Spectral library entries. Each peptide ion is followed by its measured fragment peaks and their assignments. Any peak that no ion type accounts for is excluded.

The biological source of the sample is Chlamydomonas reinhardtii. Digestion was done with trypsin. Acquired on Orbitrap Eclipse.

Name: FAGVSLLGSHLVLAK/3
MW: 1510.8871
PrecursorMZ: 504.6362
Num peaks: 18
157.097 10 internal GV
171.113 14 internal LG
191.118 100 a2+
201.123 25 y2-NH3+
218.150 15 y2+
219.113 53 b2+
226.118 18 internal GVS-H2O
244.129 24 internal GVS
276.134 21 b3+
331.234 16 y3+
412.753 23 y8++
469.297 23 y9++
525.839 28 y10++
569.355 47 y11++
647.399 94 y13++
682.917 46 y14++
824.498 90 y8+
937.583 35 y9+
Posterior probability: 99%

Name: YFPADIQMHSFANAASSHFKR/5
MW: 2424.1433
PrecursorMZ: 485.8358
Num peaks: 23
169.097 10 internal PA
175.119 21 y1+
186.087 7 internal AN
283.144 100 a2+
284.124 38 internal PAD
294.174 22 y4++
303.214 11 y2+
311.139 33 b2+
381.206 87 y6++
407.719 16 y7-H2O++
416.725 70 y7++
450.282 34 y3+
452.243 41 y8++
509.266 17 y9++
587.341 18 y4+
594.255 14 b5+
673.329 12 y18+++
673.663 16 y18+++ 13C
674.373 25 y5+
707.339 8 b6+
730.359 10 y13++
761.406 33 y6+
832.441 12 y7+
Posterior probability: 99%

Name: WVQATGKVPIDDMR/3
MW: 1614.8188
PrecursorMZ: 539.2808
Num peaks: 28
159.092 37 immonium W
175.119 5 y1+
186.124 14 internal GK
200.103 6 internal QA
228.134 5 internal VQ
258.160 100 a2+
286.155 40 b2+
287.172 8 internal TGK
306.160 78 y2+
373.679 35 y6++
386.240 9 internal TGKV
397.188 5 b3-NH3+
414.214 15 b3+
421.187 11 y3+
441.198 8 internal PIDD
536.214 19 y4+
566.295 6 y10++
601.814 12 y11++
649.297 11 y5+
656.839 7 y12-H2O++
665.843 25 y12++
715.377 4 y13++
746.350 100 y6+
771.414 4 b7+
845.418 19 y7+
852.473 7 b8-H2O+
870.483 9 b8+
1030.535 5 y9+
Posterior probability: 99%